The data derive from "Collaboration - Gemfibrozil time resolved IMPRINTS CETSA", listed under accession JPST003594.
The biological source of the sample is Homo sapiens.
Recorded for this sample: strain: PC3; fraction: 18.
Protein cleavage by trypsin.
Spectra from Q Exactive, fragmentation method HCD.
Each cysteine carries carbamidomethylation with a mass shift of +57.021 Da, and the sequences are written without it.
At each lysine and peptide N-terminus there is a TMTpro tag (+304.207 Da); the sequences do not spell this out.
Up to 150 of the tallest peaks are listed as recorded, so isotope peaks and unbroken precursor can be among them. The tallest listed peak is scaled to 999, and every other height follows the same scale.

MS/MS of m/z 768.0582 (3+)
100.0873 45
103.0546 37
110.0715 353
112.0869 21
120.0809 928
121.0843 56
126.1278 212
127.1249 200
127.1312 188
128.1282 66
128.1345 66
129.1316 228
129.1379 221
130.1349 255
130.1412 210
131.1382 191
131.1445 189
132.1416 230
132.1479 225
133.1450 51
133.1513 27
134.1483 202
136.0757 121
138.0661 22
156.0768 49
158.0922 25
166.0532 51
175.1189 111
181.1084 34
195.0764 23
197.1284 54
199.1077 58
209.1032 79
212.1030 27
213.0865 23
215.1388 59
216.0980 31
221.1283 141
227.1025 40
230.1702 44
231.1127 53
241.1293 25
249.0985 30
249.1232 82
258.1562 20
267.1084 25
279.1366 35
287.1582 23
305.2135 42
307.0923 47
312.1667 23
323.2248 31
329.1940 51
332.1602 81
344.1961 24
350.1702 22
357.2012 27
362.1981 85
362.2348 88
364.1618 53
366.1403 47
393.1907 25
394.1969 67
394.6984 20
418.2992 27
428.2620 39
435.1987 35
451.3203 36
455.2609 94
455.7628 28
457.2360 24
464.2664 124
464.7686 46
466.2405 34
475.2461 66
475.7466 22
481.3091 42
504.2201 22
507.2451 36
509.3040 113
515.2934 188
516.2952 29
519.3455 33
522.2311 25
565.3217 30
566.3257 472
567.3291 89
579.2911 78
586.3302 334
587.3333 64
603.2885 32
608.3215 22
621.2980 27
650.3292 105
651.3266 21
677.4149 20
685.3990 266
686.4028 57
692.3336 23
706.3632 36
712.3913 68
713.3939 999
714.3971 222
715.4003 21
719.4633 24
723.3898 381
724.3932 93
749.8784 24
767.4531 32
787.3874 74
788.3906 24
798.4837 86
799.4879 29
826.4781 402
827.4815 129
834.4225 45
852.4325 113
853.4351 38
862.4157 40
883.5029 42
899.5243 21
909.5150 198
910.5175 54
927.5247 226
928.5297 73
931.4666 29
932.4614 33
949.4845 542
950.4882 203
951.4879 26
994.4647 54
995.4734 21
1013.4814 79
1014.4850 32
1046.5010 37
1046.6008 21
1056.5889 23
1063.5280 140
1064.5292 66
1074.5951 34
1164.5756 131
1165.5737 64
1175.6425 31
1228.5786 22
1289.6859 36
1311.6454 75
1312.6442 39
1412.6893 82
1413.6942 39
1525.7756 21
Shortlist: {"GFGFITFTNPEHASVAM(+15.99)R": "99%"}
Mods: oxidation on M17 | Monoisotopic mass: 2301.1537 Da | Precursor mass error: -0.4 ppm | Protein match: RNA-binding protein 3 (RBM3, P98179) | Organism: Homo sapiens
Annotated peaks:
imm(H) 110.0715
imm(R-NH3) 112.0869
imm(F) 120.0809
imm(F) iso1 121.0843
tag reporter 126.1278
tag reporter 127.1249
tag reporter 127.1312
tag reporter 128.1282
tag reporter 128.1345
tag reporter 129.1316
tag reporter 129.1379
tag reporter 130.1349
tag reporter 130.1412
tag reporter 131.1382
tag reporter 131.1445
tag reporter 132.1416
tag reporter 132.1479
tag reporter 133.1450
tag reporter 133.1513
tag reporter 134.1483
y1-NH3 158.0922
y1 175.1189
int HA-CO 181.1084
int IT-H2O 197.1284
int PE-CO 199.1077
int HA 209.1032
int NP 212.1030
int IT 215.1388
int TN 216.0980
int TF-CO 221.1283
int PE 227.1025
int TF-H2O 231.1127
int EH-H2O 249.0985
int TF 249.1232
y2-CH4SO 258.1562
int EH 267.1084
whole tag 305.2135
y3-CH4SO 329.1940
int TFT-H2O 332.1602
int TFT 350.1702
y7-CH4SO²⁺ 362.1981
b1 362.2348
int PEH 364.1618
y3 393.1907
y7²⁺ 394.1969
y7²⁺ iso1 394.6984
y4-CH4SO 428.2620
int PEHA 435.1987
y9-CH4SO²⁺ 475.2461
y9-CH4SO²⁺ iso1 475.7466
a2 481.3091
y9²⁺ 507.2451
b2 509.3040
y5-CH4SO 515.2934
y5-CH4SO iso1 516.2952
int PEHAS 522.2311
b3 566.3257
b3 iso1 567.3291
y5 579.2911
y6-CH4SO 586.3302
y6-CH4SO iso1 587.3333
int PEHASV 621.2980
y6 650.3292
y6 iso1 651.3266
a4 685.3990
a4 iso1 686.4028
b4 713.3939
b4 iso1 714.3971
b4 iso2 715.4003
y7-CH4SO 723.3898
y7-CH4SO iso1 724.3932
y7 787.3874
y7 iso1 788.3906
a5 798.4837
a5 iso1 799.4879
b5 826.4781
b5 iso1 827.4815
y8-CH4SO 852.4325
y8-CH4SO iso1 853.4351
a6 899.5243
b6-H2O 909.5150
b6-H2O iso1 910.5175
b6 927.5247
b6 iso1 928.5297
y9-CH4SO 949.4845
y9-CH4SO iso1 950.4882
y9-CH4SO iso2 951.4879
y9 1013.4814
y9 iso1 1014.4850
a7 1046.6008
b7-H2O 1056.5889
y10-CH4SO 1063.5280
y10-CH4SO iso1 1064.5292
b7 1074.5951
y11-CH4SO 1164.5756
y11-CH4SO iso1 1165.5737
b8 1175.6425
y11 1228.5786
b9 1289.6859
y12-CH4SO 1311.6454
y12-CH4SO iso1 1312.6442
y13-CH4SO 1412.6893
y13-CH4SO iso1 1413.6942
y14-CH4SO 1525.7756